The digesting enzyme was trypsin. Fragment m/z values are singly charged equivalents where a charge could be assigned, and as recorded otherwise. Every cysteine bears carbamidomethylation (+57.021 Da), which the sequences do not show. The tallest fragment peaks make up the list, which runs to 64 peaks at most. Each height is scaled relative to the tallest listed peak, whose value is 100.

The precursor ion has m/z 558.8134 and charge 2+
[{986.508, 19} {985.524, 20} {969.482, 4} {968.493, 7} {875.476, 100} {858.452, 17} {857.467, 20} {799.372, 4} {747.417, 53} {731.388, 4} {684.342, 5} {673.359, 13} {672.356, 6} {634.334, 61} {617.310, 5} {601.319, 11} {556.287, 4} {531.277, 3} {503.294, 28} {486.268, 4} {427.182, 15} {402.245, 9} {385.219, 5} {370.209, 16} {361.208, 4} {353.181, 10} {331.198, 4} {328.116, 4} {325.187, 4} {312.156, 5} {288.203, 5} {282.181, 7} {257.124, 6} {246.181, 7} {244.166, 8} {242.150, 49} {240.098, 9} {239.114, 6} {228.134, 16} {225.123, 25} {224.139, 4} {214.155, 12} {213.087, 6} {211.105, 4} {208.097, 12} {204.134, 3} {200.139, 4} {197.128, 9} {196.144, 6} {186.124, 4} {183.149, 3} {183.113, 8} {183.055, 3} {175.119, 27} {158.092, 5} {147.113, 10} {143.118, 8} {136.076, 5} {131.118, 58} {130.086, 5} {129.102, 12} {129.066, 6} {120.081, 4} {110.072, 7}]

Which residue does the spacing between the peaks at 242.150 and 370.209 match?
The gap equals 128.059 and corresponds to glutamine (Q), which has a residue mass of 128.059.

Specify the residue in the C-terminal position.
R, that is, arginine.

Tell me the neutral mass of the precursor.
Applying (m/z − 1.00728) × 2 yields 1115.612 Da.

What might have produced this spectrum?
LQQIMTNLR
Confidence: very high
Alternative assignments: none found

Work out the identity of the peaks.
158.092 y(1)-NH3+, 175.119 y(1)+, 200.139 internal-NL-CO, 214.155 a(2)+, 224.139 b(2)-H2O+, 225.123 b(2)-NH3+, 228.134 internal-NL, 242.150 b(2)+, 257.124 internal-QQ, 288.203 y(2)+, 353.181 b(3)-NH3+, 370.209 b(3)+, 385.219 y(3)-NH3+, 402.245 y(3)+, 486.268 y(4)-NH3+, 503.294 y(4)+, 617.310 y(5)-NH3+, 634.334 y(5)+, 747.417 y(6)+, 857.467 y(7)-H2O+, 858.452 y(7)-NH3+, 875.476 y(7)+, 985.524 y(8)-H2O+, 986.508 y(8)-NH3+

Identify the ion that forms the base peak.
The peak at m/z 875.476 is the ion y(7)+, which here means the last 7 residues (QIMTNLR), charge 1+.